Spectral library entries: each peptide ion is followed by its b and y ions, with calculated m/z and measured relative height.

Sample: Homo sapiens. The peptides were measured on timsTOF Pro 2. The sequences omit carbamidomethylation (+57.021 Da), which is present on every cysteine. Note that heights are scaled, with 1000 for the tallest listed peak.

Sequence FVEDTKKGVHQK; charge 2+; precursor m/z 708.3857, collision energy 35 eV
  (275.17) 1000 <y2>
  (376.19) 461 <b3>
  (412.23) 461 <y3>
  (491.21) 708 <b4>
  (568.32) 169 <y5>
  (592.26) 692 <b5>
  (696.42) 908 <y6>
  (824.51) 539 <y7>
  (848.45) 692 <b7>
  (925.56) 969 <y8>
  (1004.54) 584 <b9>
  (1141.60) 354 <b10>
  (1169.63) 369 <y10>

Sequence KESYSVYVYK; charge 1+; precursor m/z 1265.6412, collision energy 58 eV
  (310.18) 323 <y2>
  (508.24) 259 <b4>
  (572.31) 241 <y4>
  (595.27) 259 <b5>
  (671.38) 323 <y5>
  (694.34) 394 <b6>
  (758.41) 371 <y6>
  (857.40) 329 <b7>
  (921.47) 65 <y7>
  (956.47) 1000 <b8>
  (1008.50) 129 <y8>
  (1119.54) 382 <b9>
  (1137.55) 206 <y9>

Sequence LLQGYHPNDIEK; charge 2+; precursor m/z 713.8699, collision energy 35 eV
  (355.23) 485 <b3>
  (412.26) 397 <b4>
  (504.27) 500 <y4>
  (575.32) 235 <b5>
  (618.31) 456 <y5>
  (712.38) 603 <b6>
  (715.36) 1000 <y6>
  (852.42) 353 <y7>
  (923.47) 250 <b8>
  (1015.48) 382 <y8>
  (1038.50) 368 <b9>
  (1072.51) 250 <y9>
  (1151.58) 596 <b10>
  (1200.56) 485 <y10>
  (1280.63) 191 <b11>

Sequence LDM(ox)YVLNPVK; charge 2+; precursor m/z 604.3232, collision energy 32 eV
  (229.12) 323 <b2>
  (343.23) 439 <y3>
  (376.15) 270 <b3>
  (457.28) 259 <y4>
  (539.22) 238 <b4>
  (570.36) 460 <y5>
  (638.29) 317 <b5>
  (669.43) 1000 <y6>
  (751.37) 190 <b6>
  (832.49) 365 <y7>
  (865.41) 132 <b7>
  (979.53) 360 <y8>
  (1094.56) 148 <y9>

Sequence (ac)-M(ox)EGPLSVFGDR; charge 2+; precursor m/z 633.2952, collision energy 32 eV
  (290.15) 170 <y2>
  (319.10) 251 <b2>
  (347.17) 166 <y3>
  (376.12) 439 <b3>
  (473.17) 225 <b4>
  (494.24) 587 <y4>
  (586.25) 325 <b5>
  (593.30) 218 <y5>
  (673.29) 159 <b6>
  (680.34) 1000 <y6>
  (793.42) 362 <y7>
  (890.47) 535 <y8>
  (919.42) 111 <b8>
  (947.49) 760 <y9>
  (1076.54) 480 <y10>

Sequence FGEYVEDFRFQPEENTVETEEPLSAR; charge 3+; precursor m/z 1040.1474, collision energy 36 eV
  (333.19) 485 <y3>
  (543.32) 465 <y5>
  (672.37) 297 <y6>
  (709.82) 564 <b11^2>
  (801.41) 218 <y7>
  (850.90) 683 <y15^2>
  (887.39) 634 <b14^2>
  (944.41) 505 <b15^2>
  (994.94) 99 <b16^2>
  (1031.50) 574 <y9>
  (1044.47) 1000 <b17^2>
  (1130.57) 356 <y10>
  (1140.05) 406 <y19^2>
  (1159.52) 228 <b19^2>
  (1197.56) 346 <y20^2>
  (1418.64) 307 <b11>